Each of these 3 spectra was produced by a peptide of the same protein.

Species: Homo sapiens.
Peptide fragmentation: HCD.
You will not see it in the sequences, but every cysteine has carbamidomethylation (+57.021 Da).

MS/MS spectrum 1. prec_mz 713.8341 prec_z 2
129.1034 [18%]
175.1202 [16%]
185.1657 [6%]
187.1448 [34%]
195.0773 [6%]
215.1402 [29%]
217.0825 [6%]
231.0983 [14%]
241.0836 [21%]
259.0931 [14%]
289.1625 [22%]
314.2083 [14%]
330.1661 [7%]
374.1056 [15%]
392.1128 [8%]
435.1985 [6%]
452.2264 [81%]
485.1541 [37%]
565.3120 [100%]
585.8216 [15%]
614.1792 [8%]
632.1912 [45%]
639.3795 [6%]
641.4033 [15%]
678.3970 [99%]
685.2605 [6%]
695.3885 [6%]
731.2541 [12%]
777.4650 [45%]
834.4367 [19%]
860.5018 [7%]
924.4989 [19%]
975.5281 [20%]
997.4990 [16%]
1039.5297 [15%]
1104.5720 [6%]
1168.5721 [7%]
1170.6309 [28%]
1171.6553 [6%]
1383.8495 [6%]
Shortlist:
* EEEDM[Oxidation]VIIYNR: 99%
Ion assignments: y1 = 175.1202, a2 = 231.0983, b2-H2O = 241.0836, b2 = 259.0931, y2 = 289.1625, int(EDM[Oxidation]-H2O) = 374.1056, int(EDM[Oxidation]) = 392.1128, y3-NH3 = 435.1985, y3 = 452.2264, b4-H2O = 485.1541, y4 = 565.3120, b5-H2O = 632.1912, y5 = 678.3970, b6-H2O = 731.2541, y6 = 777.4650, y7-CH4SO = 860.5018, y7 = 924.4989, y8-CH4SO = 975.5281, y8 = 1039.5297, y9-CH4SO = 1104.5720, y9 = 1168.5721

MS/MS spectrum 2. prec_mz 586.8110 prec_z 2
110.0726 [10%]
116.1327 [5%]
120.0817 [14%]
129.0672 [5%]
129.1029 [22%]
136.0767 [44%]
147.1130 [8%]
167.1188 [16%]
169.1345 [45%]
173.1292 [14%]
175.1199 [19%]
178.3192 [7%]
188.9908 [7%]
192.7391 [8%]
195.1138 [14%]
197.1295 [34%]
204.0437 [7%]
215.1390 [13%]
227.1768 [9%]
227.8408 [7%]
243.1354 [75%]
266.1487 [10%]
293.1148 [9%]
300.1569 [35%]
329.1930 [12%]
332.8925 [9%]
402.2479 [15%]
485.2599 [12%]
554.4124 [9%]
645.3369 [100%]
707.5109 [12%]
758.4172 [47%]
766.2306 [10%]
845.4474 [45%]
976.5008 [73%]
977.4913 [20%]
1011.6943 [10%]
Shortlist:
* PVMSLQDQVR: 99%
Ion assignments: a2 = 169.1345, y1 = 175.1199, b2 = 197.1295, y3 = 402.2479, y5 = 645.3369, y6 = 758.4172, y7 = 845.4474, y8 = 976.5008

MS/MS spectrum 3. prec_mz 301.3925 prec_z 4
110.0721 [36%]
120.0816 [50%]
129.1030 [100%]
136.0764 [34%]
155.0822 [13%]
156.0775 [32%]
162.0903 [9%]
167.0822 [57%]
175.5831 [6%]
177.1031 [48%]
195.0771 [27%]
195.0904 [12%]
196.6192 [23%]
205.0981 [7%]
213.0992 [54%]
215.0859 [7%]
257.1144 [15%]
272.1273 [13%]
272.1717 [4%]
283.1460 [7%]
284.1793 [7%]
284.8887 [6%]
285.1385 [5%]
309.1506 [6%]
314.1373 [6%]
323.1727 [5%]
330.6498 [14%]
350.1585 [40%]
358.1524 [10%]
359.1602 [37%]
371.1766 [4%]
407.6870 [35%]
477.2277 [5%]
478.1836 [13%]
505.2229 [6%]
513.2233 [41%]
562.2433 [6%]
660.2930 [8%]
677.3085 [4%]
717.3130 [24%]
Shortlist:
* EMKPGFYHGH: 99%
Ion assignments: immonium H = 110.0721, immonium F = 120.0816, immonium Y = 136.0764, int(PG) = 155.0822, y1 = 156.0775, y3++ = 175.5831, int(GF-CO) = 177.1031, y2-H2O = 195.0904, int(GF) = 205.0981, y2 = 213.0992, y4++ = 257.1144, y7+++ = 272.1273, y5++ = 330.6498, y3 = 350.1585, int(YHG) = 358.1524, y6++ = 359.1602, b3-H2O = 371.1766, y7++ = 407.6870, int(GFYH) = 505.2229, y4 = 513.2233, y5 = 660.2930, y6 = 717.3130

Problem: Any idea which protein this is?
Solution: Heparan sulfate 2-O-sulfotransferase 1 (HS2ST1, Q7LGA3).

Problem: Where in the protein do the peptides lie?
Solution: EEEDMVIIYNR (70-80), PVMSLQDQVR (114-123), EMKPGFYHGH (133-142).

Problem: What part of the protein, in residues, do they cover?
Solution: A total of 31 of 356 residues (9%).